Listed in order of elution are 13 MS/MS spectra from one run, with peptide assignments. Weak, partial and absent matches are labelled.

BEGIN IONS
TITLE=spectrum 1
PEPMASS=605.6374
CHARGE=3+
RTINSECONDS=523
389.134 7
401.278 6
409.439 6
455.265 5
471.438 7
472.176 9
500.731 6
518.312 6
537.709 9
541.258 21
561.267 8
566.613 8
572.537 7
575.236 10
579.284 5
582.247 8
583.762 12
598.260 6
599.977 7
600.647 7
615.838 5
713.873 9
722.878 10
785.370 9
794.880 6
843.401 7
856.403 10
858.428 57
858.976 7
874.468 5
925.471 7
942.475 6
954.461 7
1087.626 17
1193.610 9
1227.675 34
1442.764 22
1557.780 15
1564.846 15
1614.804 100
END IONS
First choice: VTGDSQPKEQGQGDLKK
Reliability: fairly high, 90%
Elemental formula: C75H127N23O29 | Precursor mass error: -14.7 ppm | Share of listed intensity explained: 44% | Protein match: Signal recognition particle subunit SRP72 (SRP72, O76094) | Taxon: Homo sapiens
What each peak is: y11+ 1227.68, y13+ 1442.76, y14+ 1557.78, y15+ 1614.80, y16++ 858.43

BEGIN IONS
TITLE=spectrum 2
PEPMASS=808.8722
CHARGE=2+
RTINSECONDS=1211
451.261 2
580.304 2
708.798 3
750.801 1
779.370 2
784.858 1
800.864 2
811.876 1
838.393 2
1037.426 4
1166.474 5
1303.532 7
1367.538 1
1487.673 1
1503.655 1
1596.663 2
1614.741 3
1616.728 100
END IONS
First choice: LSLHEEEGSSGSEQK
Reliability: fairly high, 90%
Elemental formula: C65H105N19O29 | Precursor mass error: -1.7 ppm | Share of listed intensity explained: 90% | Protein match: Ankyrin-3 (ANK3, Q12955) | Taxon: Homo sapiens
What each peak is: y10+ 1037.43, y11+ 1166.47, y12+ 1303.53, y13++ 708.80, y14+ 1503.66, b4+ 451.26, b5+ 580.30, b7+ 838.39, precursor+ 1616.73

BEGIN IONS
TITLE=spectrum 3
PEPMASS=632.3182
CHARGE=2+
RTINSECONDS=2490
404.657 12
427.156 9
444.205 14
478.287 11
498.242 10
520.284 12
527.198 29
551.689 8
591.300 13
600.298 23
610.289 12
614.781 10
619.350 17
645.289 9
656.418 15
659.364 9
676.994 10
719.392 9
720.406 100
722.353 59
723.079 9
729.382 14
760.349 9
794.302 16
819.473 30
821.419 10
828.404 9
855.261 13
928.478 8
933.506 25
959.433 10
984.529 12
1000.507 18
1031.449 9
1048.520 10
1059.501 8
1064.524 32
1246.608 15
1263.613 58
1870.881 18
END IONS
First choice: GSADNVTVM[Oxidation]VVR
Reliability: fairly high, 90%
Elemental formula: C51H90N16O19S | Precursor mass error: -5.6 ppm | Share of listed intensity explained: 33% | Protein match: Integrin-linked kinase-associated serine/threonine phosphatase 2C (ILKAP, Q9H0C8) | Taxon: Homo sapiens
What each peak is: y4+ 520.28, y5+ 619.35, y6+ 720.41, y7+ 819.47, y8+ 933.51, y9+ 1048.52, b7+ 645.29, b5-H2O+ 427.16, b6-NH3+ 527.20

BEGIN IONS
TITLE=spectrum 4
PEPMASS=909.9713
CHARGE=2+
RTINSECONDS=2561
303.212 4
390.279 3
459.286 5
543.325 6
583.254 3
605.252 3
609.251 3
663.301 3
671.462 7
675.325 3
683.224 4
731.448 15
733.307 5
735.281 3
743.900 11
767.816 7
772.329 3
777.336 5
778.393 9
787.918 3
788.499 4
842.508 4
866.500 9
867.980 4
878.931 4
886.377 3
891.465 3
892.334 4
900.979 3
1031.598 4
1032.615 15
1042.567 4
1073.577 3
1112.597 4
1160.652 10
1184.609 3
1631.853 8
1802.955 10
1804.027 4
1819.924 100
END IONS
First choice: STGSPTQETQAPFIAKR
Reliability: fairly high, 90%
Elemental formula: C78H127N23O27 | Precursor mass error: +0.5 ppm | Share of listed intensity explained: 15% | Protein match: Isoform 2 of Zinc finger protein 185 (ZNF185, O15231-2) | Taxon: Homo sapiens
What each peak is: y2+ 303.21, y6+ 731.45, y9+ 1031.60, y10+ 1160.65, y13++ 743.90, precursor-H2O++ 900.98

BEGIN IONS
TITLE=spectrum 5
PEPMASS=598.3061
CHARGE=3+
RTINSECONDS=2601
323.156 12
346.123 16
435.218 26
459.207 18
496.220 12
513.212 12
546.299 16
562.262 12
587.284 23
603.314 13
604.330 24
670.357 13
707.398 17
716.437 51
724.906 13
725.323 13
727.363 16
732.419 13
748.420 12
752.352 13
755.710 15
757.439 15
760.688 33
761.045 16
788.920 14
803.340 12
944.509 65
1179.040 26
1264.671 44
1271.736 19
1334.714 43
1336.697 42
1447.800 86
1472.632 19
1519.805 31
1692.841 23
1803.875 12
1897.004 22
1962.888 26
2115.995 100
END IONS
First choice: DTELAATM[Oxidation]VELGKDKR
Reliability: fairly high, 90%
Elemental formula: C74H129N21O28S | Precursor mass error: -4.0 ppm | Share of listed intensity explained: 24% | Protein match: PDZ domain-containing protein GIPC1 (GIPC1, O14908) | Taxon: Homo sapiens
What each peak is: y6+ 716.44, y9++ 546.30, y12+ 1334.71, y13+ 1447.80, y14++ 788.92, b3+ 346.12, b4+ 459.21

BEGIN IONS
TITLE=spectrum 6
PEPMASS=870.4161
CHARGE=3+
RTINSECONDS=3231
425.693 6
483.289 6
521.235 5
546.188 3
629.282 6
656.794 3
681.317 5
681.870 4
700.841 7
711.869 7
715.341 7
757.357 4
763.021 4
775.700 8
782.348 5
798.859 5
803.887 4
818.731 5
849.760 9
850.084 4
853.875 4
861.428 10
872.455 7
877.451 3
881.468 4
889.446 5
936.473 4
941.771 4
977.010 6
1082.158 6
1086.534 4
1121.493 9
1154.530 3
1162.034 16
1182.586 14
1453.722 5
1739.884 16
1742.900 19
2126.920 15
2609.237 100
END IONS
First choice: SAKPVGPEDM[Oxidation]GATAVYELDTEKER
Reliability: low, 60%
What each peak is: y9+ 1182.59, y12+ 1453.72, y19+ 2126.92, y21++ 1162.03, b5+ 483.29, b13++ 629.28, y7-H2O+ 872.46, precursor+ 2609.24

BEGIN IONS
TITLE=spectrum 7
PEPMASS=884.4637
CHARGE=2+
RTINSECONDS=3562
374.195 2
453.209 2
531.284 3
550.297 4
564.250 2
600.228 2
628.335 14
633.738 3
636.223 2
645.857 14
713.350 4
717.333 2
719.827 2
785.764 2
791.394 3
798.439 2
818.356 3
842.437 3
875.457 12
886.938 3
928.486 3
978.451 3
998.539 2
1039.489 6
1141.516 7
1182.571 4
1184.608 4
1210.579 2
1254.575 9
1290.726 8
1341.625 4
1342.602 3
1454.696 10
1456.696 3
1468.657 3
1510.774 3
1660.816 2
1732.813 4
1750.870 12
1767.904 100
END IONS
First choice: EKVVQDAALTYQQFK
Reliability: fairly high, 90%
Elemental formula: C80H126N20O25 | Precursor mass error: -4.2 ppm | Share of listed intensity explained: 11% | Protein match: Envoplakin (EVPL, Q92817) | Taxon: Homo sapiens
What each peak is: y4+ 550.30, y5+ 713.35, y8+ 998.54, y10+ 1184.61, y13+ 1510.77, precursor-H2O++ 875.46

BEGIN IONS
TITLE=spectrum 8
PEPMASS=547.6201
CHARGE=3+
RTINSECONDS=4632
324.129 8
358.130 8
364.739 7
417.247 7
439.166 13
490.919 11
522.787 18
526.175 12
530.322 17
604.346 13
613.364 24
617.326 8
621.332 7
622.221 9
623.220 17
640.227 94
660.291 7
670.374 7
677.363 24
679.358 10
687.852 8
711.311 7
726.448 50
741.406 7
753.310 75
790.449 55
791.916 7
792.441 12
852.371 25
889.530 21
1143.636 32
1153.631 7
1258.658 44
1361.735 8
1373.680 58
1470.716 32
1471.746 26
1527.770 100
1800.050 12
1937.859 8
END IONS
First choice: LGPDDVSVDIDAIRR
Reliability: fairly high, 90%
Elemental formula: C69H117N21O25 | Precursor mass error: -8.8 ppm | Share of listed intensity explained: 29% | Protein match: Ubiquitin-protein ligase E3A (UBE3A, Q05086) | Taxon: Homo sapiens
What each peak is: y9++ 522.79, y10+ 1143.64, y11+ 1258.66, y12+ 1373.68, y13+++ 490.92, y14+ 1527.77
Further peaks fit a co-eluting peptide: DHADSNIVIM[Oxidation]LVGNK, 3+, precursor 547.94. Ions: b3+ 324.13, y5+ 530.32, b6+ 640.23, b7+ 753.31, b8+ 852.37

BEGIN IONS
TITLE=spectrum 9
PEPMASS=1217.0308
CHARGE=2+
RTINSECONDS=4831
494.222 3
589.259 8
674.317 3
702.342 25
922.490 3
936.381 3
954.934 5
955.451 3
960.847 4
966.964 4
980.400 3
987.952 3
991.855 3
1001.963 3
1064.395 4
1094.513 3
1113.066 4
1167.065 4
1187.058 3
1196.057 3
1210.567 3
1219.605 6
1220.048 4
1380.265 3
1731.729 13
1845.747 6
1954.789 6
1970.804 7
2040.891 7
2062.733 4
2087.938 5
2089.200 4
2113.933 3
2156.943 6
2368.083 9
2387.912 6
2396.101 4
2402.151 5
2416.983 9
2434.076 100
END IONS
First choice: NYDPVLPPM[Oxidation]PEDIDDEEDSVK
Reliability: low, 60%
What each peak is: y8+ 936.38, y15+ 1731.73, y18+ 2040.89, b5+ 589.26, b6+ 702.34

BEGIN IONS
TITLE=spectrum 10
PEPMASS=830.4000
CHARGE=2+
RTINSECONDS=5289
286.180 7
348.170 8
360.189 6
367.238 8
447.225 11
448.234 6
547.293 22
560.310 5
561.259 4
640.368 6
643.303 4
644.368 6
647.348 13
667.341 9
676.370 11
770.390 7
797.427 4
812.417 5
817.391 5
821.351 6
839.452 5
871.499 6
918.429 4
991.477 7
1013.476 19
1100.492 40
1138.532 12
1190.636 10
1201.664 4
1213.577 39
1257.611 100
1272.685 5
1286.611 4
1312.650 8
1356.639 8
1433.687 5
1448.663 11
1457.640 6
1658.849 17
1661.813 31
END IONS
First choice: SM[Oxidation]LVISGGEGYIDFR
Reliability: fairly high, 90%
Elemental formula: C73H114N18O24S | Precursor mass error: -7.2 ppm | Share of listed intensity explained: 30% | Protein match: C-Jun-amino-terminal kinase-interacting protein 4 (SPAG9, O60271) | Taxon: Homo sapiens
What each peak is: y6+ 770.39, y9+ 1013.48, y10+ 1100.49, y11+ 1213.58, y12+ 1312.65, b4+ 447.23, b5+ 560.31, b6+ 647.35, b7-CH4SO+ 640.37

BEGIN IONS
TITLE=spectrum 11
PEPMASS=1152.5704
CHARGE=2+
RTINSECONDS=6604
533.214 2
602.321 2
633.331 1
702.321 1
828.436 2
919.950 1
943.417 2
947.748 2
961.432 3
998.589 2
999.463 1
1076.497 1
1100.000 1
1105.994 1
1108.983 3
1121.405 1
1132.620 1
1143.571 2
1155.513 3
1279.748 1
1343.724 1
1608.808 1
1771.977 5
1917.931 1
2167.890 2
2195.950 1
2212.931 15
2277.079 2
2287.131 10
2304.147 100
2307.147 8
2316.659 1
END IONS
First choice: TQTSDPAM[Oxidation]LPTM[Oxidation]IGLLAEAGVR
Reliability: low, 60%
What each peak is: y6+ 602.32, y10+ 998.59, y13+ 1343.72, b5+ 533.21, b9+ 961.43, b9-H2O+ 943.42, precursor-H2O++ 1143.57, precursor+ 2304.15

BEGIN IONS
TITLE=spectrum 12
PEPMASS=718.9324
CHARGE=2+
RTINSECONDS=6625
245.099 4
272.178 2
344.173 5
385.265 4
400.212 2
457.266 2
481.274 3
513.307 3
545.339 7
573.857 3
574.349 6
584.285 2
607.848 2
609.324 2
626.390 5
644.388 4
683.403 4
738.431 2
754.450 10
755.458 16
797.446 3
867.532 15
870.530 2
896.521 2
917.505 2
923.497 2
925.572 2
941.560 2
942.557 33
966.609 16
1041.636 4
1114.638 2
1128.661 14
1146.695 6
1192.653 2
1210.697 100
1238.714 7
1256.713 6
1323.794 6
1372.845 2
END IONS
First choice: LLPM[Oxidation]VIQLQLPR
Reliability: high, 99%
Elemental formula: C66H117N17O16S | Precursor mass error: -5.7 ppm | Share of listed intensity explained: 52% | Protein match: Polyunsaturated fatty acid lipoxygenase ALOX15 (ALOX15, P16050) | Taxon: Homo sapiens
What each peak is: y4+ 513.31, y5+ 626.39, y6+ 754.45, y7+ 867.53, y8+ 966.61, y10+ 1210.70, y11+ 1323.79, b6+ 683.40, y10-CH4SO+ 1146.70

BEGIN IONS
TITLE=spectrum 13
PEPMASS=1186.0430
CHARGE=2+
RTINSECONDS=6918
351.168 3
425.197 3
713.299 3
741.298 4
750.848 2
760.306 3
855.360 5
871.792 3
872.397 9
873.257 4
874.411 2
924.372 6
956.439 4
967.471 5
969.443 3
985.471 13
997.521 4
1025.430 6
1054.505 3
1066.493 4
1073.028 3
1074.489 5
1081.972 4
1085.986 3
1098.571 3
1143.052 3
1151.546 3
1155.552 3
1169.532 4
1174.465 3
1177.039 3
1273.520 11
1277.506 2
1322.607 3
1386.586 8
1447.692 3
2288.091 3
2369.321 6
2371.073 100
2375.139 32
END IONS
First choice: QLSYHKNNLHDPM[Oxidation]SGGWGEGK
Reliability: low, 60%
What each peak is: y9+ 924.37, y12+ 1273.52, y13+ 1386.59, b8+ 985.47, b9+ 1098.57, b12+ 1447.69, y8-NH3+ 760.31, b8-H2O+ 967.47, precursor-H2O++ 1177.04, precursor+ 2371.07

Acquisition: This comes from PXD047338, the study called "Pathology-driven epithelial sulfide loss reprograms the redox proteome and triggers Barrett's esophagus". Sampled organism(s): Homo sapiens. Recorded for this sample: material: esophageal biopsy. Enzymatic digestion was performed using trypsin. MS used: timsTOF Pro 2.